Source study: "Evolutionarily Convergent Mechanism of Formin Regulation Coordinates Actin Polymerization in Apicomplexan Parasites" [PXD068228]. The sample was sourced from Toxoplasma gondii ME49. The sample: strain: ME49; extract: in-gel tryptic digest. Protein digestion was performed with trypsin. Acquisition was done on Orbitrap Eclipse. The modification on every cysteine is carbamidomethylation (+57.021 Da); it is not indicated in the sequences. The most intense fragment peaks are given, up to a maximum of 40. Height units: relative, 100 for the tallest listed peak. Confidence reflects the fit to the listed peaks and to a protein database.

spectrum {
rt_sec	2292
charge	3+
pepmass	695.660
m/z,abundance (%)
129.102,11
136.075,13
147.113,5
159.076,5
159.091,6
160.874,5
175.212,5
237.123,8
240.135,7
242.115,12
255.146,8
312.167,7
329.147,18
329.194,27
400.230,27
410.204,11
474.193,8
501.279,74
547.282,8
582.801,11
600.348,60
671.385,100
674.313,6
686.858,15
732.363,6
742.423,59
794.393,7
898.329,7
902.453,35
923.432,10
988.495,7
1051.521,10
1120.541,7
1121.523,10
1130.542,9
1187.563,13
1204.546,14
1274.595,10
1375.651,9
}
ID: ASTSVTYTSGGGNCAAVTAGPR
Certainty: 0.99
Modifications: only the fixed ones | Elemental formula: C84H137N27O33S | Monoisotopic mass: 2083.9593 Da | Intensity explained: 73% | Cleavages seen: 12 of 21 | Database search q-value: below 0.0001 | Protein's organism: Toxoplasma gondii | Measured neutral mass: 2083.958 Da
Fragment matches: 136.075 immonium Y | 159.076 b2 | 242.115 b3-H2O | 255.146 y2-NH3 | 312.167 y3-NH3 | 329.147 b4-H2O | 329.194 y3 | 400.230 y4 | 501.279 y5 | 600.348 y6 | 671.385 y7 | 742.423 y8 | 902.453 y9 | 1130.542 y12 | 1187.563 y13 | 1274.595 y14 | 1375.651 y15